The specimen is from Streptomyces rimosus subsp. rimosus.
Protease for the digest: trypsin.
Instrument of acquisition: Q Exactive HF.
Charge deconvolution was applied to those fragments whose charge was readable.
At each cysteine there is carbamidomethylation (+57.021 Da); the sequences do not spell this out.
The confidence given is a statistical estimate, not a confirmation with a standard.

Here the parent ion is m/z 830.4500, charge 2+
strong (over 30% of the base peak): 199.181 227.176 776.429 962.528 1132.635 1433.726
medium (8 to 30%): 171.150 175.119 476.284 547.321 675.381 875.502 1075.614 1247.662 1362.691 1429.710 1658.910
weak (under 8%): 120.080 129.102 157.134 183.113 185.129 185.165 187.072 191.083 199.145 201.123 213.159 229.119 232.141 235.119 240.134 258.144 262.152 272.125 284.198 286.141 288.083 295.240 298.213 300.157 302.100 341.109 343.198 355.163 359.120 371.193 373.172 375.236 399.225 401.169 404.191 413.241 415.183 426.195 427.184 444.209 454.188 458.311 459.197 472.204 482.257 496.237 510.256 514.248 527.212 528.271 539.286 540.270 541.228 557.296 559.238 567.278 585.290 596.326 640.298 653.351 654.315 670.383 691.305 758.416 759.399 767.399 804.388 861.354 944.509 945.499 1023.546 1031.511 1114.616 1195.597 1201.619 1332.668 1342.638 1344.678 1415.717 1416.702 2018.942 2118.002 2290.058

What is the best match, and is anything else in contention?
LLADDGLSVTQATLSR
ID confidence: 99%
Could also be: nothing close

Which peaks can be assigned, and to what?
[(175.119, "y1"), (262.152, "y2"), (375.236, "y3"), (476.284, "y4"), (547.321, "y5"), (675.381, "y6"), (776.429, "y7"), (875.502, "y8"), (962.528, "y9"), (1075.614, "y10"), (1132.635, "y11"), (1247.662, "y12"), (1362.691, "y13"), (1433.726, "y14"), (227.176, "b2"), (298.213, "b3"), (413.241, "b4"), (528.271, "b5"), (585.290, "b6"), (758.416, "y7-H2O"), (759.399, "y7-NH3"), (945.499, "y9-NH3"), (1114.616, "y11-H2O"), (1344.678, "y13-H2O"), (1415.717, "y14-H2O"), (1416.702, "y14-NH3"), (510.256, "b5-H2O"), (567.278, "b6-H2O"), (767.399, "b8-H2O"), (199.181, "a2"), (557.296, "a6"), (157.134, "internal LA-CO"), (183.113, "internal LS-H2O"), (185.129, "internal LA"), (187.072, "internal AD"), (201.123, "internal LS"), (240.134, "internal GLS-H2O"), (258.144, "internal GLS"), (286.141, "internal DGL"), (288.083, "internal DDG"), (300.157, "internal LAD"), (302.100, "internal ADD"), (359.120, "internal ADDG"), (373.172, "internal DGLS"), (401.169, "internal DDGL"), (415.183, "internal LADD")]

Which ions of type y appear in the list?
y1, y2, y3, y4, y5, y6, y7, y8, y9, y10, y11, y12, y13 and y14.

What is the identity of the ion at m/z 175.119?
Peak m/z 175.119 -> y1: the last residue (R), charge 1+.

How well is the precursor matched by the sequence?
The theoretical value, m/z 830.4492, yields a relative error of +0.9 ppm.